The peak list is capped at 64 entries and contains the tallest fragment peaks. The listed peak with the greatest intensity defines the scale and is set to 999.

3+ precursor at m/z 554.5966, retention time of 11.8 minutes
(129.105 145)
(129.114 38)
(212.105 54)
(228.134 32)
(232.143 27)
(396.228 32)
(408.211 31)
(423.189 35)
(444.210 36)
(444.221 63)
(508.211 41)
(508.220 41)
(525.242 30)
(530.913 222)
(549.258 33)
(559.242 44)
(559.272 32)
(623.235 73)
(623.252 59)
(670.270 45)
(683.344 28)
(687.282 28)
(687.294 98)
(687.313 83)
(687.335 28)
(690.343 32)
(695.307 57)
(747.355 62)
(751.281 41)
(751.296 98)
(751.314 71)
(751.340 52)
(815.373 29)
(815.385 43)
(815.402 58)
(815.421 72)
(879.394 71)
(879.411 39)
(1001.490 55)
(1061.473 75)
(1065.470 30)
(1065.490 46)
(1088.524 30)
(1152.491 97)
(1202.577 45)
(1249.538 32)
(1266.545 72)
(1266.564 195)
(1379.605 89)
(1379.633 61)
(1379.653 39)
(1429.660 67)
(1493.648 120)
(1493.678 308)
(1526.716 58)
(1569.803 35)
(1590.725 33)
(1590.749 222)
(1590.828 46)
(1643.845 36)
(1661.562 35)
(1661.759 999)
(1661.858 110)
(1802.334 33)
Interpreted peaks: y2 +RG at 232.143, y4 +M[+15.9949]E at 508.220, y5 +D at 623.252, y6 +Q at 751.296, y7 +K at 879.394, y8 +W at 1065.470, y9 +S at 1152.491, y10 +N at 1266.545, y11 +L at 1379.633, y12 +N at 1493.678, y12(2+) at 747.355, y13 +P at 1590.725, y13(3+) at 530.913, b4 at 396.228, y4-64 at 444.221, y5-64 at 559.242, y7-64 at 815.402, y10-17 at 1249.538, prec at 1661.759, R immonium at 129.114
Putative peptide: APNLNSWKQDM[+15.9949]ERG
Estimated confidence: 99%
Close rivals: none found
Mods: oxidation on M11 | Formula: C69H108N22O24S | Monoisotopic mass: 1660.7628 Da | Intensity explained: 48% | Bonds covered: 11 of 13 | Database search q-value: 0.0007 | Residues the ladder does not order: M11-E12, R13-G14

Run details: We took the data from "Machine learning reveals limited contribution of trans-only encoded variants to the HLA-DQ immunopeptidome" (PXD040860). Sample source (organism): Homo sapiens. Conditions of this sample: run type: fraction series; strain: IHW09084; material: HLA-homozygous B lymphoblastoid cells; medium: RPMI with 15% fetal bovine serum and sodium pyruvate; extract: HLA-DQ-bound peptides (SPVL3 antibody affinity eluate); fraction: RP-HPLC fraction 21. Measurement was carried out with no protease digestion. Instrument of acquisition: TripleTOF 5600.